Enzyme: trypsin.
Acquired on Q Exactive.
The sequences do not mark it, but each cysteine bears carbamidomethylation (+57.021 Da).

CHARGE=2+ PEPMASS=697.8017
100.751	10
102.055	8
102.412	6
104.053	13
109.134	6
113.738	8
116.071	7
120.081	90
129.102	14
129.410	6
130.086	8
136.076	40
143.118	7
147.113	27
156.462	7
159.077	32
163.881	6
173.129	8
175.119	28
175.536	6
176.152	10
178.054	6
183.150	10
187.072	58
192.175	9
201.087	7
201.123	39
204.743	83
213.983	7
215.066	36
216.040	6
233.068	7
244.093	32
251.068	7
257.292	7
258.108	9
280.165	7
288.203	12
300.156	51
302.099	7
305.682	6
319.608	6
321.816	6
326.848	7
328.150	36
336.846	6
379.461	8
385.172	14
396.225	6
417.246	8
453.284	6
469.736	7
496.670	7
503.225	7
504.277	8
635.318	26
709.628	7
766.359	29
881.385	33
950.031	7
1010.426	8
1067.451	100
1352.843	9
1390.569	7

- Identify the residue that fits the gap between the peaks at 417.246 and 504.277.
  The gap is 87.031, which matches serine (S), residue mass 87.032.

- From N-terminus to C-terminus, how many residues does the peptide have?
  Number of residues: 12.

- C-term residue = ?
  Arginine, R.

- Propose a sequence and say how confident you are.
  {"(+42.01)-GDIGEDMMSELR": "secure"}

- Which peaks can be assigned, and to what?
  - 175.119: y1
- 288.203: y2
- 417.246: y3
- 504.277: y4
- 635.318: y5
- 766.359: y6
- 881.385: y7
- 1010.426: y8
- 1067.451: y9
- 215.066: b2
- 328.150: b3
- 385.172: b4
- 187.072: a2
- 300.156: a3
- 302.099: internal-GED
- 102.055: imm(E)
- 104.053: imm(M)

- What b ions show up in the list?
  b2, b3 and b4.